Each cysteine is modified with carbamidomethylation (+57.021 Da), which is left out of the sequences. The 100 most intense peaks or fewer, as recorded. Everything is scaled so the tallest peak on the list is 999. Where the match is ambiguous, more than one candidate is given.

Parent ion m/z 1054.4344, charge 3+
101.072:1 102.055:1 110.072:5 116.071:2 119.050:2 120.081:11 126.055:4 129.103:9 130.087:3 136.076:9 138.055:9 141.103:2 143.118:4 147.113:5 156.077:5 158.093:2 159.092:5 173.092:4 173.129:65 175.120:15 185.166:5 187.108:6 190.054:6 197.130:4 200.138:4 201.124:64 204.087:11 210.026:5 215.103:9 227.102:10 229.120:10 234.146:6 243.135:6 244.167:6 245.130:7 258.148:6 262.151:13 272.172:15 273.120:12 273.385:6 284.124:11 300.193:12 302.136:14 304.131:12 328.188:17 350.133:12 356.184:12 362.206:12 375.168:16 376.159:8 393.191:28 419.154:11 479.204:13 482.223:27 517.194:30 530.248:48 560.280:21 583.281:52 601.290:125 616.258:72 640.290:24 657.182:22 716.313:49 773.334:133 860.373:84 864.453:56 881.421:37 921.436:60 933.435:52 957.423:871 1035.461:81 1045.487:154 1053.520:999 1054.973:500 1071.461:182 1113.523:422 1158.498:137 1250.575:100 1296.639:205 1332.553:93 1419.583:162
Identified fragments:
ion	m/z
imm(E)	102.06
imm(H)	110.07
imm(F)	120.08
y1-NH3	158.09
a2	173.13
y1	175.12
int(VD-CO)	187.11
b2	201.12
int(VD)	215.10
y2	262.15
int(SNA)	273.12
int(VDS-H2O)	284.12
b3	300.19
int(VDS)	302.14
int(LVD)	328.19
int(DSF)	350.13
y3-NH3	376.16
y3	393.19
y9²⁺	479.20
y4	530.25
y5-H2O	583.28
y5	601.29
y6	716.31
y7	773.33
y8	860.37
b9	921.44
y9	957.42
y10	1071.46
y11	1158.50
y13	1332.55
y14	1419.58
Ranking:
1. SLVDSFSNAFEEEDGDSSSSNPSGDAHMSR, very strong
Formula: C127H189N37O56S
Precursor mass error: +0.4 ppm
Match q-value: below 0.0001
Source protein: TAP42 family protein (TGRH88_059100, A0A7J6JT48)
Measured neutral mass: 3160.281 Da
Order not fixed by the main ion series: S1-L2, D4-A9, F10-D16

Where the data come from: The study's record names Homo sapiens and Toxoplasma gondii RH. Sample conditions: strain: RH AP2XII-1 mAID / AP2XI-2 mAID; material: infected human foreskin fibroblast cells; genotype: AP2XII-1 and AP2XI-2 conditional double knockdown (auxin-inducible degron); treatment: indole-3-acetic acid (AP2 depletion); time: 48 h; medium: DMEM with 10% fetal bovine serum. Proteolysis was carried out with trypsin. The experiment used Q Exactive HF as its mass spectrometer.